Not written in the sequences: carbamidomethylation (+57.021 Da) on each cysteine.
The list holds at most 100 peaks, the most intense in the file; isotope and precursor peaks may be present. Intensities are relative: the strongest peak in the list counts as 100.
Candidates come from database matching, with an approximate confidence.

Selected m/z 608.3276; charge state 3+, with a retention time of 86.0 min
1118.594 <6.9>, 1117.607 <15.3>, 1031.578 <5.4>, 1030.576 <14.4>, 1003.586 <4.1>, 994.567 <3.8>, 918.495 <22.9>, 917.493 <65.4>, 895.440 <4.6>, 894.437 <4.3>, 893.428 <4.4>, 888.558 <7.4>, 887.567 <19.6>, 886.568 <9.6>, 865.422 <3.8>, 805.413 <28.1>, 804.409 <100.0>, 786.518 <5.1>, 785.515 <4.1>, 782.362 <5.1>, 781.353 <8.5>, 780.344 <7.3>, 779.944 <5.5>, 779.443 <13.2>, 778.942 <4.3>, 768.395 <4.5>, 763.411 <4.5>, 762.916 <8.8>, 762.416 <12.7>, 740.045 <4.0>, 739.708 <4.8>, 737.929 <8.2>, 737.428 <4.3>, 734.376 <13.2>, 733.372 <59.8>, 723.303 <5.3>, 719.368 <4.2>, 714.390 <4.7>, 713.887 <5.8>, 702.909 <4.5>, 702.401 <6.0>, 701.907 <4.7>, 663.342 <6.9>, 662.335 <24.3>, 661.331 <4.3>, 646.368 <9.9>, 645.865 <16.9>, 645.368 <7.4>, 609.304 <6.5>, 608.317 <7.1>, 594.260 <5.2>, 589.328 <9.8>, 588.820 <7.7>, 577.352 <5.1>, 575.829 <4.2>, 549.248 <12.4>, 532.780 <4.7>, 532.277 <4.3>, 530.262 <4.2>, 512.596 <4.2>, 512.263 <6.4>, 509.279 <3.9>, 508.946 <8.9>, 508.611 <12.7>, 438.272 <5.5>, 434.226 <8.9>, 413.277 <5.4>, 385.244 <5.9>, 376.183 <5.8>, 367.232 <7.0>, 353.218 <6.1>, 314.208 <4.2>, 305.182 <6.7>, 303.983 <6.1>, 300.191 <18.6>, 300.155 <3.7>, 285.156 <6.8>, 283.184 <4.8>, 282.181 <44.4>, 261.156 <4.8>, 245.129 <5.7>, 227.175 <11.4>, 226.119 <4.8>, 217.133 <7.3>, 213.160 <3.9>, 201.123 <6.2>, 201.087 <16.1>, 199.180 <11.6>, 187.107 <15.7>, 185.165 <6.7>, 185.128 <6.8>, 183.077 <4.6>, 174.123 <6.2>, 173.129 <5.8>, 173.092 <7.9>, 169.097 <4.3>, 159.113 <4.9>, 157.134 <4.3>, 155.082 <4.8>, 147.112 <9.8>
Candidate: EAVPFEGVQDLHIQIK (fairly confident)
Mods: none; Formula: C83H131N21O25; Precursor mass error: -0.8 ppm; Share of listed intensity explained: 11%; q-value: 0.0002; Neutral mass: 1821.961 Da; Order taken from the database: E1-A2, F5-E6, G7-V8, Q9-I15
Ion assignments:
| m/z | ion |
|---|---|
| 147.112 | y1 |
| 173.092 | a2 |
| 183.077 | b2-18 |
| 201.087 | b2 |
| 300.155 | b3 |
| 508.611 | y13(3+) |
| 508.946 | y13(3+) 13C |
| 509.279 | y13(3+) 13C2 |
| 575.829 | y10(2+) |
| 713.887 | y12(2+) |
| 714.390 | y12(2+) 13C |
| 762.416 | y13(2+) |
| 762.916 | y13(2+) 13C |
| 763.411 | y13(2+) 13C2 |
| 994.567 | y8 |
Looks chimeric with: VSILAAIDEASK/2 at m/z 608.84, with b2 187.107, b3 300.191, y3 305.182, b4 413.277, y4 434.226, y5 549.248, y6 662.335, y7 733.372, y8 804.409, y9 917.493, y10 1030.576, y11 1117.607

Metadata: The sample analysed here came from Bos taurus. Experimental condition: material: testes parenchyma. Proteins were cut into peptides with trypsin. Measured on Q Exactive (HCD).